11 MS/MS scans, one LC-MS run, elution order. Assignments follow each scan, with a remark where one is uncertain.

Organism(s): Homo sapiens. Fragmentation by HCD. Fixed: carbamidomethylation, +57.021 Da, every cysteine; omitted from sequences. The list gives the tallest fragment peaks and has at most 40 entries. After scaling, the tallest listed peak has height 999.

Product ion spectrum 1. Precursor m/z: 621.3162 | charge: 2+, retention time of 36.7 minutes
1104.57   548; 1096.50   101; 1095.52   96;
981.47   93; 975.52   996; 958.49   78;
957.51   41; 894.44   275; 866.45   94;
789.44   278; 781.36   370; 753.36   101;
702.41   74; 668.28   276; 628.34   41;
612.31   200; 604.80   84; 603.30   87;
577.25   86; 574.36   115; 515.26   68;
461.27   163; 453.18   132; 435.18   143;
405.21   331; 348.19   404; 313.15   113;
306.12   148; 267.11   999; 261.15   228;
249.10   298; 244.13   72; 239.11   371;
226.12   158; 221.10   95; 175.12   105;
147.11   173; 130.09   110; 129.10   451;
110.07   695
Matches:
#1 HEWSQLLSNK, 99%
PTMs: none
Chemical formula: C55H84N16O17
Explained intensity: 84%
Cleavages seen: 9 of 9
Neutral mass: 1240.618 Da
Interpreted peaks: y1 (147.11) | y2 (261.15) | y3 (348.19) | y4 (461.27) | y5 (574.36) | y6 (702.41) | y7 (789.44) | y8 (975.52) | y9 (1104.57) | b2 (267.11) | b3 (453.18) | b5 (668.28) | b6 (781.36) | b7 (894.44) | b8 (981.47) | b9 (1095.52) | y1-18 (129.10) | y1-17 (130.09) | y2-17 (244.13) | y8-18 (957.51) | b2-18 (249.10) | b3-18 (435.18) | a2 (239.11) | a6 (753.36) | a7 (866.45) | precursor-18^2 (612.31) | H immonium (110.07)

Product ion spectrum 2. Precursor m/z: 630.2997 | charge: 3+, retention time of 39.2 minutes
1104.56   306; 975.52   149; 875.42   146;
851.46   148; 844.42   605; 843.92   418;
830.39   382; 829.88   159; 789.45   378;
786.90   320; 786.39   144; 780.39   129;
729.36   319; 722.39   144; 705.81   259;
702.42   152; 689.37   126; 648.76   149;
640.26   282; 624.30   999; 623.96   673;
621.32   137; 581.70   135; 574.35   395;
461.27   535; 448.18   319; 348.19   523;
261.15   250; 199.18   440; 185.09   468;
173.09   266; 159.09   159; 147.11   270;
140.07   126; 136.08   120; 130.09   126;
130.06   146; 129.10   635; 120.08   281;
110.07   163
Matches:
#1 QTSDSQHEWSQLLSNK at M+1, 90%
PTMs: none
Chemical formula: C79H122N24O30
Explained intensity: 61%
Cleavages seen: 12 of 15
Neutral mass: 1887.877 Da (M+1 peak)
Interpreted peaks: y1 (147.11) | y2 (261.15) | y3 (348.19) | y4 (461.27) | y5 (574.35) | y6 (702.42) | y7 (789.45) | y8 (975.52) | y9 (1104.56) | y10^2 (621.32) | y13^2 (786.39) | y14^2 (829.88) | y1-18 (129.10) | y1-17 (130.09) | b8-18^2 (448.18) | b11-18^2 (648.76) | b12-17^2 (705.81) | precursor-18^3 (623.96) | precursor-17^3 (624.30) | H immonium (110.07) | W immonium (159.09) | y14^2 iso1 (830.39)

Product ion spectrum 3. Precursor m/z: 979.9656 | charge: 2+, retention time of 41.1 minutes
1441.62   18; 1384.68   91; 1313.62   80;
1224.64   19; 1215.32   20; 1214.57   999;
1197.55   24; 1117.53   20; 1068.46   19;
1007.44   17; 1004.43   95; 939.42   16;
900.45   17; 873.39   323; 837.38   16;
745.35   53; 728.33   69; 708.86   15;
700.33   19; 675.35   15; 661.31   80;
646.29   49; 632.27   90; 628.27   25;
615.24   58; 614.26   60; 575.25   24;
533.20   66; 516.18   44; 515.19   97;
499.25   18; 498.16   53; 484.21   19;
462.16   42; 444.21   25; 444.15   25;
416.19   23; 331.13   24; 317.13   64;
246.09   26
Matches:
#1 ISENMAVPLMPDQQEEK, 99%
PTMs: none
Chemical formula: C82H135N21O30S2
Explained intensity: 75%
Cleavages seen: 8 of 16
Neutral mass: 1957.917 Da
Interpreted peaks: y5 (661.31) | y7 (873.39) | y8 (1004.43) | y9 (1117.53) | y10 (1214.57) | y11 (1313.62) | y12 (1384.68) | b4 (444.21) | b5 (575.25) | b6 (646.29) | b7 (745.35) | y10-17 (1197.55) | b6-18 (628.27) | b7-17 (728.33) | internal-NM (246.09) | internal-NMA (317.13) | internal-SEN (331.13) | internal-NMAV (416.19) | internal-SENM (462.16)

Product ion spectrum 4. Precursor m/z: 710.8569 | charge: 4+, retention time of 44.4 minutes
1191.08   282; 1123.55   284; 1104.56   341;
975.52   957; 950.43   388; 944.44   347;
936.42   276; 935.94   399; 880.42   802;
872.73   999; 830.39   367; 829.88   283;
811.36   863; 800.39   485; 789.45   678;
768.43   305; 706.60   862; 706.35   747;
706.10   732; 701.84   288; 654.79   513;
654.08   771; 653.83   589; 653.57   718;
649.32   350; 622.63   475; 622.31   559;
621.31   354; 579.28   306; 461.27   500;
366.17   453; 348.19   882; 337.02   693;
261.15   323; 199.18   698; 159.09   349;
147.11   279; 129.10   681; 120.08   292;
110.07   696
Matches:
#1 LDHTKPFLQTSDSQHEWSQLLSNK at M+1, 90%
PTMs: none
Chemical formula: C125H191N35O41
Explained intensity: 67%
Cleavages seen: 13 of 23
Neutral mass: 2839.398 Da (M+1 peak)
Interpreted peaks: y1 (147.11) | y2 (261.15) | y3 (348.19) | y4 (461.27) | y7 (789.45) | y8 (975.52) | y9 (1104.56) | y10^2 (621.31) | y14^2 (829.88) | y15^2 (880.42) | y16^2 (944.44) | y22^4 (653.57) | b3 (366.17) | b15^3 (579.28) | b16^3 (622.31) | y1-18 (129.10) | y16-17^2 (935.94) | precursor-18^4 (706.10) | precursor-17^4 (706.35) | H immonium (110.07) | F immonium (120.08) | W immonium (159.09) | y22^4 iso1 (653.83) | y22^4 iso2 (654.08) | precursor-17^4 iso1 (706.60) | y14^2 iso1 (830.39)

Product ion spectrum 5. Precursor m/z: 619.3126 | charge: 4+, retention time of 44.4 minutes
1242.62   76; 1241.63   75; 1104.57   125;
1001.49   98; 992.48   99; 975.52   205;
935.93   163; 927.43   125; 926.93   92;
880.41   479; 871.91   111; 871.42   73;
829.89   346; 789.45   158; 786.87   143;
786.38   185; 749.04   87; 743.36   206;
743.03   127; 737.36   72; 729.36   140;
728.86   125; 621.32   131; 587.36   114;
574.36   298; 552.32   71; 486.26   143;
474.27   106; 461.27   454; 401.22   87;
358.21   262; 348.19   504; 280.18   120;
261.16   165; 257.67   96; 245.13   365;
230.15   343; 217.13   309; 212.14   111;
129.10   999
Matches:
#1 TKPFLQTSDSQHEWSQLLSNK, 99%
PTMs: none
Chemical formula: C109H168N30O36
Explained intensity: 84%
Cleavages seen: 15 of 20
Neutral mass: 2473.221 Da
Interpreted peaks: y2 (261.16) | y3 (348.19) | y4 (461.27) | y5 (574.36) | y7 (789.45) | y8 (975.52) | y9 (1104.57) | y10 (1241.63) | y10^2 (621.32) | y12^2 (728.86) | y13^2 (786.38) | y14^2 (829.89) | y15^2 (880.41) | y19^3 (749.04) | b2 (230.15) | b4 (474.27) | b5 (587.36) | b6^2 (358.21) | y1-18 (129.10) | y15-18^2 (871.42) | y16-17^2 (935.93) | y17-17^2 (992.48) | b2-18 (212.14) | b9-17 (1001.49) | internal-PF-28 (217.13) | internal-PF (245.13) | y12^2 iso1 (729.36) | y15-18^2 iso1 (871.91) | y10 iso1 (1242.62)

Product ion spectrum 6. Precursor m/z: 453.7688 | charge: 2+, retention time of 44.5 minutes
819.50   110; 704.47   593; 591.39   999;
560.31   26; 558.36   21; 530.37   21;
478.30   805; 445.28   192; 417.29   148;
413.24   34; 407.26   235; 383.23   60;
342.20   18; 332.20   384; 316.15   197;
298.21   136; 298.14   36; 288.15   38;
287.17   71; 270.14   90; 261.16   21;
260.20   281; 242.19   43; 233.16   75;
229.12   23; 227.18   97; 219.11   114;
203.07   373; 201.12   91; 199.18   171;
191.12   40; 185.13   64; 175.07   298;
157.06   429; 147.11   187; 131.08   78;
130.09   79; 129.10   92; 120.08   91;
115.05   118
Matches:
#1 SDIIAFIK, 99%
PTMs: none
Chemical formula: C43H71N9O12
Explained intensity: 85%
Cleavages seen: 7 of 7
Neutral mass: 905.523 Da
Interpreted peaks: y1 (147.11) | y2 (260.20) | y3 (407.26) | y4 (478.30) | y5 (591.39) | y6 (704.47) | y7 (819.50) | b2 (203.07) | b3 (316.15) | y1-18 (129.10) | y1-17 (130.09) | y2-18 (242.19) | b3-18 (298.14) | a2 (175.07) | a3 (288.15) | internal-IA (185.13) | internal-AF-28 (191.12) | internal-II-28 (199.18) | internal-DI-28 (201.12) | internal-AF (219.11) | internal-II (227.18) | internal-DI (229.12) | internal-FI-28 (233.16) | internal-FI (261.16) | internal-IIA (298.21) | internal-IAF (332.20) | internal-DII (342.20) | internal-DIIA (413.24) | internal-IIAF (445.28) | F immonium (120.08)

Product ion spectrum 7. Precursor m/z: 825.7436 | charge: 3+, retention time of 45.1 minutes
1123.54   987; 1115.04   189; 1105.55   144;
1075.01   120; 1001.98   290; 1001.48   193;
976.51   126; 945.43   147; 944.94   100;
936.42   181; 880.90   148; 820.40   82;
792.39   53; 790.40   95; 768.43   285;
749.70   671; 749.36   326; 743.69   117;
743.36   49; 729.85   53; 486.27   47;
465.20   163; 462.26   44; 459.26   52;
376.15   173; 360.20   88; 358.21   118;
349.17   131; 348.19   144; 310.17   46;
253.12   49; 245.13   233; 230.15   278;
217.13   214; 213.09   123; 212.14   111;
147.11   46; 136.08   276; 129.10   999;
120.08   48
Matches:
#1 TKPFLQTSDSQHEWSQLLSN[Deamidated]K, 95%
PTMs: deamidation on N20
Chemical formula: C109H167N29O37
Explained intensity: 69%
Cleavages seen: 10 of 20
Neutral mass: 2474.209 Da
Interpreted peaks: y1 (147.11) | y3 (349.17) | y4 (462.26) | y8 (976.51) | y15^2 (880.90) | y16^2 (944.94) | y17^2 (1001.48) | y18^2 (1075.01) | y19^2 (1123.54) | y19^3 (749.36) | b2 (230.15) | b6^2 (358.21) | b10 (1105.55) | y1-18 (129.10) | y16-17^2 (936.42) | y19-17^2 (1115.04) | b2-18 (212.14) | b3-17 (310.17) | internal-PFLQ (486.27) | F immonium (120.08) | y19^3 iso1 (749.70) | y17^2 iso1 (1001.98)

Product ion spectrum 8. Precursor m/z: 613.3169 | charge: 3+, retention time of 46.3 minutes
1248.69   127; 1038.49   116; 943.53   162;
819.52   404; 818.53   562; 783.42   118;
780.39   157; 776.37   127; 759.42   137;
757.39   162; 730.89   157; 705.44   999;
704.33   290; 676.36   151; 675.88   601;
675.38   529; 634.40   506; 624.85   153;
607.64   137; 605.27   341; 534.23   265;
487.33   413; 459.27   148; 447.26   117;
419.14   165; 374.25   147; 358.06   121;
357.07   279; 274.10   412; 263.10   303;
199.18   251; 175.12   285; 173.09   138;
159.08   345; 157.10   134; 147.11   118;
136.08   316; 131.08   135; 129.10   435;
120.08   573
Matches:
#1 TGDSQTDSDIIAFIKAR, 99%
PTMs: none
Chemical formula: C78H128N22O29
Explained intensity: 57%
Cleavages seen: 10 of 16
Neutral mass: 1836.929 Da
Interpreted peaks: y1 (175.12) | y3 (374.25) | y4 (487.33) | y5 (634.40) | y6 (705.44) | y7 (818.53) | y11 (1248.69) | y11^2 (624.85) | y12^2 (675.38) | b2 (159.08) | b3 (274.10) | y13-17^2 (730.89) | a2 (131.08) | precursor-17^3 (607.64) | internal-TDSD (419.14) | F immonium (120.08) | y12^2 iso1 (675.88)

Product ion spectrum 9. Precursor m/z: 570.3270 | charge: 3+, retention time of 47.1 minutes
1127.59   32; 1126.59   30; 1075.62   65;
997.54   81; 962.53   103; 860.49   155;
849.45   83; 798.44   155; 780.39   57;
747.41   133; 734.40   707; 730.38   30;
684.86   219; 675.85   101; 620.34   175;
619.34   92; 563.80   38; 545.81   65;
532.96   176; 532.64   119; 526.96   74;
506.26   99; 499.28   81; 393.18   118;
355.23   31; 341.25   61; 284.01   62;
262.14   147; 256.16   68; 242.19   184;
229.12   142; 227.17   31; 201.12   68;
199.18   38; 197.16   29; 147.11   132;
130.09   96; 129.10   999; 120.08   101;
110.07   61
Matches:
#1 LKVEIEHLQLLMDK, 99%
PTMs: none
Chemical formula: C77H133N19O22S
Explained intensity: 82%
Cleavages seen: 13 of 13
Neutral mass: 1707.959 Da
Interpreted peaks: y1 (147.11) | y2 (262.14) | y3 (393.18) | y4 (506.26) | y5 (619.34) | y6 (747.41) | y7 (860.49) | y8 (997.54) | y8^2 (499.28) | y9 (1126.59) | y9^2 (563.80) | y10^2 (620.34) | y11^2 (684.86) | y12^2 (734.40) | y13^2 (798.44) | b2 (242.19) | b3 (341.25) | b9^2 (545.81) | y1-18 (129.10) | y1-17 (130.09) | y6-17 (730.38) | y11-18^2 (675.85) | internal-LL-28 (199.18) | internal-VE-28 (201.12) | internal-LL (227.17) | internal-VE (229.12) | internal-LQL (355.23) | H immonium (110.07) | y9 iso1 (1127.59)

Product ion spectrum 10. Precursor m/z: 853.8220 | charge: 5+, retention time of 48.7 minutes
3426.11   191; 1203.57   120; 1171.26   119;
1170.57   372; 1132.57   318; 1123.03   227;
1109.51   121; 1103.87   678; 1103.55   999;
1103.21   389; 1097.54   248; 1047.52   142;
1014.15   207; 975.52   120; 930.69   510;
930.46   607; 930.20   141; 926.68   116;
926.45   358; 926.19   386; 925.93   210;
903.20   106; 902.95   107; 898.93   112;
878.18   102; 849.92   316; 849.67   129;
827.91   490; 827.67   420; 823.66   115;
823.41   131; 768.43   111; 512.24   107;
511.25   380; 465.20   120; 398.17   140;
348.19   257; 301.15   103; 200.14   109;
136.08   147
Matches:
#1 EATNLQVN[Deamidated]SPAVNSLDHTKPFLQTSDSQHEWSQLLSNK, 25%
#2 EATNLQVNSPAVNSLDHTKPFLQTSDSQHEWSQLLSNK at M+1, 15%
#3 EATNLQ[Deamidated]VNSPAVNSLDHTKPFLQTSDSQHEWSQLLSNK, 10%
#4 EATNLQVNSPAVN[Deamidated]SLDHTKPFLQTSDSQHEWSQLLSNK, 5%
Neutral mass: 4264.074 Da
Interpreted peaks for the first candidate: y3 (348.19) | y8 (975.52) | y19^2 (1123.03) | y26^3 (1014.15) | y29^3 (1103.21) | y31^3 (1170.57) | y32^3 (1203.57) | b30^3 (1097.54) | b4-18 (398.17) | b5-18 (511.25) | b5-17 (512.24) | b11-17 (1109.51) | internal-VNS (301.15) | y29^3 iso1 (1103.55)

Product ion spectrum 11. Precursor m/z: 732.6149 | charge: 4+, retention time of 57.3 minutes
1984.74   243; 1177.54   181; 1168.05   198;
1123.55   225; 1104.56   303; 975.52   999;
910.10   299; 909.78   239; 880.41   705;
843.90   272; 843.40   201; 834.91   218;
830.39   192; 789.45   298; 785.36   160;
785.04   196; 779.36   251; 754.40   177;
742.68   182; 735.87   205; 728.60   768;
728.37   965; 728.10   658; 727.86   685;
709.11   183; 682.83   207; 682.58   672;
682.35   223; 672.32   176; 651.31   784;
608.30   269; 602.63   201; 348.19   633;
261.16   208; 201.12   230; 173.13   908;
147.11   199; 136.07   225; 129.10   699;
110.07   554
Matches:
#1 SLDHTKPFLQTSDSQHEWSQLLSNK at M+1, 90%
PTMs: none
Chemical formula: C128H196N36O43
Explained intensity: 59%
Cleavages seen: 11 of 24
Neutral mass: 2926.430 Da (M+1 peak)
Interpreted peaks: y1 (147.11) | y2 (261.16) | y3 (348.19) | y7 (789.45) | y8 (975.52) | y9 (1104.56) | y15^2 (880.41) | b2 (201.12) | b6 (682.35) | b13^2 (735.87) | b16^3 (608.30) | b17^3 (651.31) | b20^3 (785.04) | y1-18 (129.10) | b20-18^2 (1168.05) | a2 (173.13) | precursor-18^4 (727.86) | precursor-17^4 (728.10) | H immonium (110.07)